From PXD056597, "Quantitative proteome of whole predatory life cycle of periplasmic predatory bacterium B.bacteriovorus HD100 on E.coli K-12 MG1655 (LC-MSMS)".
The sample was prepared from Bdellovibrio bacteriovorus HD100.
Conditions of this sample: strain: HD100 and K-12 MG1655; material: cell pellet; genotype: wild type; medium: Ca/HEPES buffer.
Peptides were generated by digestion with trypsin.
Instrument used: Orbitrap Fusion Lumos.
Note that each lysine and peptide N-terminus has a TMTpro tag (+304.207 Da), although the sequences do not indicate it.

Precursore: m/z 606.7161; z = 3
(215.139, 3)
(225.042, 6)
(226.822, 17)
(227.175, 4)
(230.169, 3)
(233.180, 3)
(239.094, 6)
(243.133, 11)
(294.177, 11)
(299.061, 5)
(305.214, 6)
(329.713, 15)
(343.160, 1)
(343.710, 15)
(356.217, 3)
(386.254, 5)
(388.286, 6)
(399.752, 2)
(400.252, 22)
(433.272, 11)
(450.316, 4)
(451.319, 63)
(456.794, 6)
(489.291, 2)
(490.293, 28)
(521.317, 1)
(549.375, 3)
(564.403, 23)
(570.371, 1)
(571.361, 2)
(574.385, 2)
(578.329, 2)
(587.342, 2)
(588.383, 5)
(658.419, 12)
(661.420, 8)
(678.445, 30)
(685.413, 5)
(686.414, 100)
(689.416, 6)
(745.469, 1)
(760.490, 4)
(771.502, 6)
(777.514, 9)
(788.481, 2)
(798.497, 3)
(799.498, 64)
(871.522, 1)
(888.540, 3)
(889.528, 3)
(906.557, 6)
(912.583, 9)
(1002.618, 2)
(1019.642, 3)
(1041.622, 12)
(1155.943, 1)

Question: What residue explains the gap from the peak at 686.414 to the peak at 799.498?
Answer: Taking the difference yields 113.084, in agreement with leucine or isoleucine (L/I), residue mass 113.084.

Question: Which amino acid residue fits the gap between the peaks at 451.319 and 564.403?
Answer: Difference 113.084, in line with leucine or isoleucine (L/I) (residue mass 113.084).

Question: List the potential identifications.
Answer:
1. QGPVILEVNLK [0.99]

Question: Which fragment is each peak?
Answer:
215.139: internal LE-CO
227.175: internal IL
243.133: internal LE
305.214: intact tag
343.160: internal EVN
356.217: internal ILE
433.272: b1
451.319: y1
490.293: b2
564.403: y2
587.342: b3
658.419: a4
661.420: y3-NH3
678.445: y3
686.414: b4
760.490: y4-NH3
771.502: a5
777.514: y4
799.498: b5
888.540: y5-H2O
889.528: y5-NH3
906.557: y5
912.583: b6
1002.618: y6-NH3
1019.642: y6
1041.622: b7

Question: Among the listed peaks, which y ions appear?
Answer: y1, y2, y3, y4, y5 and y6.

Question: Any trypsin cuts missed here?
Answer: Count: 0.

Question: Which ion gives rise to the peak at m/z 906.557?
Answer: The peak at m/z 906.557 belongs to y5, i.e. the last 5 residues (EVNLK), charge 1+.

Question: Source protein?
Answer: Thioesterase (Bd3102, Q6MIP9), residues 54 to 64.